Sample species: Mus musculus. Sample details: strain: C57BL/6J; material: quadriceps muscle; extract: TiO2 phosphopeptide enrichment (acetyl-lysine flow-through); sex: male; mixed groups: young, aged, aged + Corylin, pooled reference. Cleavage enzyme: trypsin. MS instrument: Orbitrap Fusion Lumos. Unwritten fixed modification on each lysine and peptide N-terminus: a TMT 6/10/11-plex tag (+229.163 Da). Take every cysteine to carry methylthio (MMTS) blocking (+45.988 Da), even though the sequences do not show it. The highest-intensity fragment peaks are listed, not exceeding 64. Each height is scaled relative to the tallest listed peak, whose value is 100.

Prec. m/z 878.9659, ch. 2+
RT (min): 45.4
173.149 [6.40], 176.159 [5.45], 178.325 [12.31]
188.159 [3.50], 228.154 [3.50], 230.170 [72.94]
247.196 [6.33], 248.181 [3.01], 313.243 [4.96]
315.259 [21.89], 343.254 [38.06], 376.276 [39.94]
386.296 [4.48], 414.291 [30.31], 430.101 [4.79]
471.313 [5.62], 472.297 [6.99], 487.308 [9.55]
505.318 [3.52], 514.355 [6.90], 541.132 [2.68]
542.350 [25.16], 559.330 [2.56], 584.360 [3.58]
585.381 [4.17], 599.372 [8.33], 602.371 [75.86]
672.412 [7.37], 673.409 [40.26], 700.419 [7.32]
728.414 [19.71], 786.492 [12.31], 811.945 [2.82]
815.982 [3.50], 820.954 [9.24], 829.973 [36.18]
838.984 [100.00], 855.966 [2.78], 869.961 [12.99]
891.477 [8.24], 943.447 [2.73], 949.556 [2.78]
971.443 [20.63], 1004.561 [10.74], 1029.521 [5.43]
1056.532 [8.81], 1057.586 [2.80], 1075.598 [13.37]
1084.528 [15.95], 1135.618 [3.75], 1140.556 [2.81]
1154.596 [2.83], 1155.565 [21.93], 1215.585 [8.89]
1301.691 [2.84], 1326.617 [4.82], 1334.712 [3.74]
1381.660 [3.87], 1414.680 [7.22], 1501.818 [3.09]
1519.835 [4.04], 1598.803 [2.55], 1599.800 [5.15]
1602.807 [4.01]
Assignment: LAQGEY[Phospho]IAPEK (near certain, 99%)
Formula: C71[13C]8H128N15[15N]2O25P
Calculated mass: 1755.9214 Da
Precursor error: -2.4 ppm
Share of listed intensity explained: 69%
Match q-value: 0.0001
Order not shown by the fragments: none
Peaks accounted for:
intact tag	230.170
a1	315.259
b1	343.254
y1	376.276
a2	386.296
b2	414.291
int(GEY[Phospho])	430.101
y2-H2O	487.308
y2	505.318
a3	514.355
b3	542.350
y3-H2O	584.360
b4	599.372
y3	602.371
y4	673.409
a5	700.419
b5	728.414
y5	786.492
precursor-H3PO4++	829.973
precursor-H2O++	869.961
a6	943.447
b6	971.443
y6	1029.521
a7	1056.532
b7	1084.528
y7-H2O	1140.556
b8	1155.565
y8	1215.585
y9-NH3	1326.617
b10	1381.660
y10	1414.680